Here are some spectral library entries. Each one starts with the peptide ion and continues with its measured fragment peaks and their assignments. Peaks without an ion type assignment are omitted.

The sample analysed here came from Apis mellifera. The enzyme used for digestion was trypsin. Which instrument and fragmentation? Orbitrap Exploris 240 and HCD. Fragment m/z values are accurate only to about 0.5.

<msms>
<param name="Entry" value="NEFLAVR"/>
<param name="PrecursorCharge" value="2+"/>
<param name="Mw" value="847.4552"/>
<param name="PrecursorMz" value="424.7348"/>
<Mz>120.2 175.3 216.2 226.2 244.2 257.2 274.3 328.3 345.3 458.4 459.3 605.4 606.4</Mz>
<intensity>100 77 35 20 26 16 17 19 79 48 13 57 22</intensity>
<ion>"imm F" "y1" "a2" "b2-H2O" "b2" "y2-NH3" "y2" "y3-NH3" "y3" "y4" "y4 13C" "y5" "y5 13C"</ion>
</msms>
Reliability: 98%